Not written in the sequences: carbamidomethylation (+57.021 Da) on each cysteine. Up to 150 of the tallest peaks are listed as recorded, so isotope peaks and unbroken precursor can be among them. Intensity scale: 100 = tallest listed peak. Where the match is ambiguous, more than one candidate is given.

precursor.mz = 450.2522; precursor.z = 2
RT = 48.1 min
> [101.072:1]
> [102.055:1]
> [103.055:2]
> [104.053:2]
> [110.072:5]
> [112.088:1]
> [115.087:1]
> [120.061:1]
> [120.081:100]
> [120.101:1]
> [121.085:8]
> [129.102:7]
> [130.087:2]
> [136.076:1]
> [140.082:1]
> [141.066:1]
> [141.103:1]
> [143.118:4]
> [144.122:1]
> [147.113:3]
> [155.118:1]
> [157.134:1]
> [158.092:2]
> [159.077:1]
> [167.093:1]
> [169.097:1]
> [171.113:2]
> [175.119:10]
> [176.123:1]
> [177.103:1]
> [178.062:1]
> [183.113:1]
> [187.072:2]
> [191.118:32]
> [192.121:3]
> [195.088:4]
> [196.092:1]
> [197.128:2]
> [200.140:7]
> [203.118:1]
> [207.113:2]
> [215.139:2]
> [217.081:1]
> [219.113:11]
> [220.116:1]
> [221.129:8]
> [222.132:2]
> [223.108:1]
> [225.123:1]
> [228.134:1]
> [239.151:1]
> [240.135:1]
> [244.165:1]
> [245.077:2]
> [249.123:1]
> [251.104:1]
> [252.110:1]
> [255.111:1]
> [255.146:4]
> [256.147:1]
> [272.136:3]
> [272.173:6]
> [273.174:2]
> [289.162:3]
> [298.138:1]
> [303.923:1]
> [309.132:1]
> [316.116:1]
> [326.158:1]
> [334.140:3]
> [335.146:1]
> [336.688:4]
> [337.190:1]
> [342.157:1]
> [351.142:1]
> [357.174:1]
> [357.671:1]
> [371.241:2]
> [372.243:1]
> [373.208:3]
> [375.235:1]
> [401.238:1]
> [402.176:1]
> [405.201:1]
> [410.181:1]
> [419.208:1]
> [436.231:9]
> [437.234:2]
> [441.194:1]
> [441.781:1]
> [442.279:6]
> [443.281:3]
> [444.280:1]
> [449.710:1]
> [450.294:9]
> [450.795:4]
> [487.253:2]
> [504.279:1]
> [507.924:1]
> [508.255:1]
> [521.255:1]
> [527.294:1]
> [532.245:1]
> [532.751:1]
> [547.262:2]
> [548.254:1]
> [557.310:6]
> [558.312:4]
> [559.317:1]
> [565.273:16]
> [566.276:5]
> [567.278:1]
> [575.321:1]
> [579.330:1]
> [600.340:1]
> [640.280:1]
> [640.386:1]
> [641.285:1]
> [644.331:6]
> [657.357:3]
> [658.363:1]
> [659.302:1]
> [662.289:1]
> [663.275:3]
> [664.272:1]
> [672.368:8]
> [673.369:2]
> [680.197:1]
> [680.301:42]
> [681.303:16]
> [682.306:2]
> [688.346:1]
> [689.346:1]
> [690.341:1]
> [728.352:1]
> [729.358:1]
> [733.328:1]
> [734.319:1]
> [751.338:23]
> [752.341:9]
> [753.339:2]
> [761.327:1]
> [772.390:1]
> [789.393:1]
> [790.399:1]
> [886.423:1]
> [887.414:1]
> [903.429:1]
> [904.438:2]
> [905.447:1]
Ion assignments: 175.119: y1, 375.235: y3, 504.279: y4, 575.321: y5, 672.368: y6, 336.688: y6(2+), 228.134: b2, 158.092: y1-NH3, 487.253: y4-NH3, 557.310: y5-H2O, 200.140: a2, 102.055: immonium E, 112.088: immonium R-NH3, 176.123: y1 iso1, 337.190: y6(2+) iso1, 558.312: y5-H2O iso1, 559.317: y5-H2O iso2, 673.369: y6 iso1
Match: NLPAEISR (probable, 90%)
Calculated monoisotopic mass: 898.4872 Da | Precursor error: +2.9 ppm | Explained intensity: 11% | Backbone bonds with an ion: 5 of 7 | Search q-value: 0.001 | Protein: Leucine-rich repeat-containing protein 40 (Lrrc40, Q9CRC8) | Protein positions: 211-218 | Residues whose order the peaks leave open: N1-L2, I6-S7
Looks chimeric with: TFGHNTMDAVPR, charge 3, m/z 449.22; its peaks: 249.123: b2, 272.173: y2, 371.241: y3, 442.279: y4, 688.346: y6, 789.393: y7

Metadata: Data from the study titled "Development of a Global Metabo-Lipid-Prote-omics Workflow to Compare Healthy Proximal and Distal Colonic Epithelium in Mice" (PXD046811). Source organism: Mus musculus. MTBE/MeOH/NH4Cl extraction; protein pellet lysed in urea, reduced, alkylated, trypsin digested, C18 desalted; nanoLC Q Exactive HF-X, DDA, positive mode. Sample conditions: genotype: wild type; health: healthy. Digested with trypsin. How were the spectra acquired? On Q Exactive HF-X, using HCD.